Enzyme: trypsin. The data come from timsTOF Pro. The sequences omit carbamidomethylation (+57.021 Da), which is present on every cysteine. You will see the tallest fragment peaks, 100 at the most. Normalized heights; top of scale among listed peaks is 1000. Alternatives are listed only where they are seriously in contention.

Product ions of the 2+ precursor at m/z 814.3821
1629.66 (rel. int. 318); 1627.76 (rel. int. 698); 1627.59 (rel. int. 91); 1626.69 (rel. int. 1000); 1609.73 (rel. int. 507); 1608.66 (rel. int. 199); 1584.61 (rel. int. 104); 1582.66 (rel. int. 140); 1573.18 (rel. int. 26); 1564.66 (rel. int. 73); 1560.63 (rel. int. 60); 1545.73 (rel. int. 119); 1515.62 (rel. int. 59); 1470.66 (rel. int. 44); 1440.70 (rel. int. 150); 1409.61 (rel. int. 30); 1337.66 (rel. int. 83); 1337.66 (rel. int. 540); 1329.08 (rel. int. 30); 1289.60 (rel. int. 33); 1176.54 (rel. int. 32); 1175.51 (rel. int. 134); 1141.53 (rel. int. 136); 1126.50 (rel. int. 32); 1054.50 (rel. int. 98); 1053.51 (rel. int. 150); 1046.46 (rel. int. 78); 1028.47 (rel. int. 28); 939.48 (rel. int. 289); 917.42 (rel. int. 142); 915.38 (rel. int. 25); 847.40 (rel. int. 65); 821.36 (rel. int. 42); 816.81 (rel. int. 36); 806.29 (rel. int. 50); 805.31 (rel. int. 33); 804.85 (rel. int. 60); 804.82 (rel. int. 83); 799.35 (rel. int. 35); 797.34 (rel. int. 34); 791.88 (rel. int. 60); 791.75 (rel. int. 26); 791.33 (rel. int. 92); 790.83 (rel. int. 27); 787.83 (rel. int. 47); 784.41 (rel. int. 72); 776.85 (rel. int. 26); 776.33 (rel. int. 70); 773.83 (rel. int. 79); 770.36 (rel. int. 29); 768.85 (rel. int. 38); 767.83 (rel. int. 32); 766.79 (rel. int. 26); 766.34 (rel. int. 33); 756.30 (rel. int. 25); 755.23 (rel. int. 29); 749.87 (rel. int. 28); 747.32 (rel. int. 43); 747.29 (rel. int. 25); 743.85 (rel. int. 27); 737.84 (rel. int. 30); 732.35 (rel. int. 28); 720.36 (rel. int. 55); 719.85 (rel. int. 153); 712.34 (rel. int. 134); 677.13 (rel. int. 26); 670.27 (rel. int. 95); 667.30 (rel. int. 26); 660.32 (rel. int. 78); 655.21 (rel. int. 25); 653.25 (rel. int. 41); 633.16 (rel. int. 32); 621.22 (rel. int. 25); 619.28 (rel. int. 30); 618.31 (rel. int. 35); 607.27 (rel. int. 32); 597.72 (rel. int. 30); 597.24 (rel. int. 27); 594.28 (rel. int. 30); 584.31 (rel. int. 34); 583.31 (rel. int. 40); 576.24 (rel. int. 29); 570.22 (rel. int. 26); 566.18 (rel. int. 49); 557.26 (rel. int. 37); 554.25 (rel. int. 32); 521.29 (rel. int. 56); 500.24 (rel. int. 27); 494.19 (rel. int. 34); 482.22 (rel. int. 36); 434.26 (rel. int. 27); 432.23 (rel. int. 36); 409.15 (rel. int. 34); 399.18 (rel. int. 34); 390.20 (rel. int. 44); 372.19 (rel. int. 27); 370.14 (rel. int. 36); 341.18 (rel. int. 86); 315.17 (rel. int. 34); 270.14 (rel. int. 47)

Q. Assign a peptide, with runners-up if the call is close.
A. [+42.0106]-M[+15.9949]TPVSDPSSFSTVSK (very high)

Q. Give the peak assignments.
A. 370.14 -> b3-H2O, 434.26 -> y4, 521.29 -> y5, 660.32 -> y13-H2O^2, 719.85 -> y14^2, 939.48 -> y9, 1054.50 -> y10, 1141.53 -> y11, 1337.66 -> y13

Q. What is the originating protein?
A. Leukotriene A4 hydrolase (A0A8C2AYI3, Cyprinus carpio), residues 7 to 21 (other genes whose proteins hold it: 19).